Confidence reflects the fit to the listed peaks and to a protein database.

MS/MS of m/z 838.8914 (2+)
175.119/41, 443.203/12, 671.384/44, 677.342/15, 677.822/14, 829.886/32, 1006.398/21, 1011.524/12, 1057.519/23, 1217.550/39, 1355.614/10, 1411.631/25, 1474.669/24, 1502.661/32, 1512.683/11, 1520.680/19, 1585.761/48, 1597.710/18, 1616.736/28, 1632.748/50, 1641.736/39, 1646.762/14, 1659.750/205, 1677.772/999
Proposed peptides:
  FTGHC(+57.02)SC(+57.02)RPGVSGVR	uncertain
Identified fragments: 175.119 y1; 443.203 b4; 671.384 y7; 829.886 p-H2O++; 1006.398 b8; 1057.519 y10-NH3; 1217.550 y11-NH3; 1411.631 y13-NH3; 1474.669 a14; 1502.661 b14; 1512.683 y14-NH3

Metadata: The sample comes from Homo sapiens. Recorded for this sample: material: laser-microdissected glomeruli (FFPE kidney biopsy); clinical group: dense deposit disease. Digestion was done with trypsin.